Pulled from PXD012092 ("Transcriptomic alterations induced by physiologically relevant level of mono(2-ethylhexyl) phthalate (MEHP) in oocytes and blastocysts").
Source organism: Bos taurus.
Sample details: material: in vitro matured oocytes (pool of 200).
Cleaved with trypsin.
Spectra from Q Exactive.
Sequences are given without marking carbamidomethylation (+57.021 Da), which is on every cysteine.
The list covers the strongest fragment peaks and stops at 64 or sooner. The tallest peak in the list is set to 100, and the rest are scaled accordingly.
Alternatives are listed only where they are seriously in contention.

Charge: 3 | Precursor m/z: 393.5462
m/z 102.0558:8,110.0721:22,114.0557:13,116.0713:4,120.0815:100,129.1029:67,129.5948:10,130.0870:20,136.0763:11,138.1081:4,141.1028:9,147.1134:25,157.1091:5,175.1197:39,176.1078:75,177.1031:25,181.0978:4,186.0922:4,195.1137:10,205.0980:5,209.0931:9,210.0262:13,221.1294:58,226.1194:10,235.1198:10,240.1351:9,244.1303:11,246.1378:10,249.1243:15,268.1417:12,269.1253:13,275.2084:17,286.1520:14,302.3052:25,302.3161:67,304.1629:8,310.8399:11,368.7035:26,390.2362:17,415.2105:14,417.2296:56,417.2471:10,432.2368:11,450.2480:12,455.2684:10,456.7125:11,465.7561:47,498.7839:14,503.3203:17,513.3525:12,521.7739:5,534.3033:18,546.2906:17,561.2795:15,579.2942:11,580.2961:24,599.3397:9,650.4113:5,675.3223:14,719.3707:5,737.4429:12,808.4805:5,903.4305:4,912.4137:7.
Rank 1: FTPPHGGGPRR
Assignment confidence: very strong, 99%
Calculated monoisotopic mass: 1177.6105 Da
Mass error: +5.3 ppm
Explained intensity: 36%
Bond coverage: 5 of 10
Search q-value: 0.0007
Protein: NACHT domain-containing protein (LOC100301263, G3N2C1)
Position in protein: 303-313
Order not fixed by the main ion series: F1-T2, G6-R10
Fragment ions: imm(F) 120.0815, a(2) 221.1294, y(8)++ 417.2296, y(9)++ 465.7561, y(1) 175.1197, y(7)++ 368.7035, b(5) 580.2961, imm(H) 110.0721, b(2) 249.1243, GGGP internal 269.1253, y(9)+++ 310.8399, y(6) 599.3397, y(7)-NH3 719.3707, y(1)-H2O 157.1091